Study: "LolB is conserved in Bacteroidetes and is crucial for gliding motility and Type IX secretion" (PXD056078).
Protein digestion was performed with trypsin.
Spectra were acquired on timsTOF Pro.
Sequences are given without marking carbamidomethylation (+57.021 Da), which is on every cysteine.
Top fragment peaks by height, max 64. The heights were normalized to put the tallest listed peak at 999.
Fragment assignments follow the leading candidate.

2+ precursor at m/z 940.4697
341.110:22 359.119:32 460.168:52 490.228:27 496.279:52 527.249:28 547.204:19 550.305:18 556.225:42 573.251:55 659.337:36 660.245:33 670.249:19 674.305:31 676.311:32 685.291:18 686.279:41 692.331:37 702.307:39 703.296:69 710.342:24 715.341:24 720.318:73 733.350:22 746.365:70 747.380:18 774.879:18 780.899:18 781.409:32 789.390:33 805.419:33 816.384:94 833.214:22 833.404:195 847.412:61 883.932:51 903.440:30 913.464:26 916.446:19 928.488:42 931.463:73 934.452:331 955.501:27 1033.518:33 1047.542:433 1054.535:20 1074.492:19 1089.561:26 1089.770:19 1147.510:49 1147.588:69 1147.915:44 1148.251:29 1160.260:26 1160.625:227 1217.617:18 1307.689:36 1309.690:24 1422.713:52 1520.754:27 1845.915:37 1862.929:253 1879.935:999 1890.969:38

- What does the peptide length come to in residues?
  Peptide length = 16 residues.

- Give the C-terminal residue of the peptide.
  Lysine, i.e. K.

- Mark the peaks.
  prec at 1879.935, y9 at 1047.542, y8 at 934.452, y10 at 1160.625, b7 at 833.404, b7-NH3 at 816.384, prec-H2O^2+ at 931.463, b6 at 720.318, y6 at 746.365, b6-NH3 at 703.296, y7 at 847.412, b5 at 573.251, y12 at 1422.713, y4 at 496.279, int(TEND) at 460.168, y15^2+ at 883.932, b8-H2O at 928.488, b5-NH3 at 556.225, b6-H2O at 702.307, y5 at 659.337, y11 at 1307.689, b9 at 1033.518, int(END) at 359.119, int(NDFI) at 490.228, int(END-H2O) at 341.110, y8-H2O at 916.446

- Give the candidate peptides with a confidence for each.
  1. LTENDFILSTSYTFTK - 99%

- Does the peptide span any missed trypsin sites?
  None.